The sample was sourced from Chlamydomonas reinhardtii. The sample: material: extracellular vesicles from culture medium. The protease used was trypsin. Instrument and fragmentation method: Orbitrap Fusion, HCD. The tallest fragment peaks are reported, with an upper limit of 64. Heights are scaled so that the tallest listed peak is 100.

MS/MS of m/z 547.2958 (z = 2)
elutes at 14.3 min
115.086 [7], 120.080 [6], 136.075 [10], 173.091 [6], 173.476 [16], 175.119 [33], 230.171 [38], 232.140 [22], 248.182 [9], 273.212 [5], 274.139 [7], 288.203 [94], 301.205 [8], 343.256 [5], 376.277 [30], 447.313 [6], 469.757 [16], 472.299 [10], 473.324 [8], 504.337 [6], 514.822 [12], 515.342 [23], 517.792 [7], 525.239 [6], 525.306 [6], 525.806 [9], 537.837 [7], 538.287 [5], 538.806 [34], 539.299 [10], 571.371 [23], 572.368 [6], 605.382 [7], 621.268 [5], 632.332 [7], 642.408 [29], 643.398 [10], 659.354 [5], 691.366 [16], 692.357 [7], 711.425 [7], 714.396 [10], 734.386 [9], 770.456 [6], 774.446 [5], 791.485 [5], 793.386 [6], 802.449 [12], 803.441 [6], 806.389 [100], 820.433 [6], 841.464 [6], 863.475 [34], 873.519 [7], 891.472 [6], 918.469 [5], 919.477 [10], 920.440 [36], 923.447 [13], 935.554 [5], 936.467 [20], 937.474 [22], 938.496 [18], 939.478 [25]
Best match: [TMT6plex]-AFQDDIR (confidence 80%)
Matched peaks:
y1+ 175.119
y2+ 288.203
y6+ 793.386
b1+ 301.205
b4+ 691.366
b5+ 806.389
b6+ 919.477
a1+ 273.212
precursor-H2O++ 538.287
imm F 120.080
whole tag 230.171